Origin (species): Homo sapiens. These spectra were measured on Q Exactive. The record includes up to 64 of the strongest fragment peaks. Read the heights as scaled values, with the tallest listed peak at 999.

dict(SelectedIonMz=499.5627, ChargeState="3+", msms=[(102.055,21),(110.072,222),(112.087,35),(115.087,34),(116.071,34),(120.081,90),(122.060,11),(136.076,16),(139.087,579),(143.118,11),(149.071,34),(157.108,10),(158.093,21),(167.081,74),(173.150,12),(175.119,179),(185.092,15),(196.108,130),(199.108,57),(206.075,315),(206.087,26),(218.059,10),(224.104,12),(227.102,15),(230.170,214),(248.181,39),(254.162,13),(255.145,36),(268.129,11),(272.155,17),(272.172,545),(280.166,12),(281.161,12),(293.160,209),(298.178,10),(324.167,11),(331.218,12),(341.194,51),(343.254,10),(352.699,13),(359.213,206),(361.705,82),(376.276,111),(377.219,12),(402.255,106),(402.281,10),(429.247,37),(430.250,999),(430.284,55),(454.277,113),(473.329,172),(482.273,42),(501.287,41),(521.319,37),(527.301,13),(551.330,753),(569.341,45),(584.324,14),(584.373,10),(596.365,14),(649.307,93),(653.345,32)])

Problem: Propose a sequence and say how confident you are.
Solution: [TMT6plex]-EAPGS[Phospho]PPLS[Phospho]PR (99%)

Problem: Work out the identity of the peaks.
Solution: 175.12: y1 | 272.17: y2 | 649.31: y5 | 359.21: b1 | 430.25: b2 | 527.30: b3 | 584.32: b4 | 157.11: y1-H2O | 158.09: y1-NH3 | 254.16: y2-H2O | 255.15: y2-NH3 | 341.19: y3-H3PO4 | 454.28: y4-H3PO4 | 551.33: y5-H3PO4 | 653.35: b5-H3PO4 | 331.22: a1 | 402.26: a2 | 102.06: E immonium | 112.09: R-NH3 immonium | 230.17: cleaved tag

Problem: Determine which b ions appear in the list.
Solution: b1, b2, b3 and b4.